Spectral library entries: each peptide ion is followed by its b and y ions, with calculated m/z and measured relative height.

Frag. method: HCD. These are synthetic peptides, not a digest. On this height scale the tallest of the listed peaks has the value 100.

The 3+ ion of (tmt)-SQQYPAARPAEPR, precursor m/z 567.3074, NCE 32
904.4726 [2] (b6)
763.4017 [2] (b12++)
736.3827 [9] (b4)
714.8753 [91] (b11++)
692.3600 [2] (y12++)
650.3540 [3] (b10++)
573.3194 [10] (b3)
569.3042 [7] (y5)
566.3090 [7] (b8++)
445.2608 [3] (b2)
317.2022 [2] (b1)
285.1557 [1] (y5++)
272.1717 [100] (y2)
175.1190 [8] (y1)

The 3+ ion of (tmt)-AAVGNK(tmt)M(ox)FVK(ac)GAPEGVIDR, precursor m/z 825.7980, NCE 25
1182.6477 [13] (y11)
1151.1375 [69] (b18++)
1093.6240 [8] (b17++)
1088.0933 [13] (y18++)
1083.5793 [29] (y10)
1052.5747 [7] (y17++)
1037.0820 [15] (b16++)
1003.0405 [19] (y16++)
987.5478 [11] (b15++)
959.0370 [29] (b14++)
913.4738 [47] (y9)
856.4523 [8] (y8)
845.9894 [100] (b12++)
810.4708 [32] (b11++)
785.4152 [62] (y7)
781.9601 [51] (b10++)
696.9073 [58] (b9++)
647.3731 [27] (b8++)
642.3773 [6] (b5)
573.8389 [26] (b7++)
559.3198 [43] (y5)
500.3212 [29] (b6++)
471.3128 [25] (b3)
403.2299 [9] (y3)
372.2444 [23] (b2)
301.2073 [12] (b1)
290.1459 [6] (y2)
175.1190 [88] (y1)

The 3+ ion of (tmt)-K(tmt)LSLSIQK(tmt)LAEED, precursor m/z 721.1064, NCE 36
1574.8839 [3] (y12)
1461.7998 [3] (y11)
1374.7678 [5] (y10)
1261.6837 [14] (y9)
1228.8030 [5] (b7)
1174.6517 [11] (y8)
1100.7444 [9] (b6)
1061.5676 [24] (y7)
987.6603 [11] (b5)
950.1159 [11] (b11++)
933.5090 [24] (y6)
900.6282 [6] (b4)
885.5947 [14] (b10++)
850.0761 [17] (b9++)
793.5341 [30] (b8++)
787.5442 [6] (b3)
700.5121 [5] (b2)
614.9051 [39] (b7++)
587.4281 [9] (b1)
576.2512 [3] (y5)
550.8758 [36] (b6++)
494.3338 [100] (b5++)
450.8178 [53] (b4++)
394.2757 [65] (b3++)
392.1300 [5] (y3)
350.7597 [23] (b2++)
294.2177 [17] (b1++)
263.0874 [8] (y2)
134.0448 [9] (y1)

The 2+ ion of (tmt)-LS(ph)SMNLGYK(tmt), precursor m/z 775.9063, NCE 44
1041.5601 [3] (y7)
954.5280 [5] (y6)
823.4875 [10] (y5)
709.4446 [18] (y4)
596.3605 [63] (y3)
539.3391 [31] (y2)
376.2757 [100] (y1)
343.2543 [79] (b1)

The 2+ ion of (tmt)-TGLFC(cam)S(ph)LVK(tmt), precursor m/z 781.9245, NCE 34
808.4225 [13] (b5)
648.3918 [29] (b4)
588.4282 [21] (y3)
501.3234 [37] (b3)
475.3441 [20] (y2)
388.2393 [20] (b2)
376.2757 [100] (y1)
331.2179 [25] (b1)

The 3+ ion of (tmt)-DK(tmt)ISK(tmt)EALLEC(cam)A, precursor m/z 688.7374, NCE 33
1249.6660 [2] (y9)
908.0634 [44] (b10++)
860.5076 [9] (y11++)
843.5421 [42] (b9++)
787.0001 [82] (b8++)
730.4580 [79] (b7++)
702.4550 [5] (b2)
694.9395 [56] (b6++)
630.4182 [11] (b5++)
492.2122 [4] (y4)
451.7892 [5] (b4++)
408.2732 [14] (b3++)
379.1282 [9] (y3)
351.7312 [12] (b2++)
345.1971 [33] (b1)
250.0856 [100] (y2)

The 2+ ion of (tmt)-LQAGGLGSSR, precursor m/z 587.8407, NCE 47
913.5305 [4] (b8)
832.4272 [24] (y9)
826.4984 [17] (b7)
769.4769 [12] (b6)
704.3686 [29] (y8)
656.3929 [100] (b5)
633.3315 [23] (y7)
599.3714 [34] (b4)
576.3100 [13] (y6)
542.3500 [22] (b3)
519.2885 [7] (y5)
471.3128 [83] (b2)
406.2045 [21] (y4)
349.1830 [8] (y3)
343.2543 [89] (b1)
262.1510 [18] (y2)
175.1190 [98] (y1)

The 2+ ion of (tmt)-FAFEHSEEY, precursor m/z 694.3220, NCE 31
1077.5203 [2] (b7)
948.4777 [6] (b6)
861.4457 [22] (b5)
724.3867 [100] (b4)
664.2573 [7] (y5)
603.7851 [60] (b8++)
539.2638 [40] (b7++)
527.1984 [1] (y4)
474.7425 [44] (b6++)
448.2757 [10] (b2)
431.2265 [56] (b5++)
377.2386 [5] (b1)
311.1237 [2] (y2)
182.0812 [5] (y1)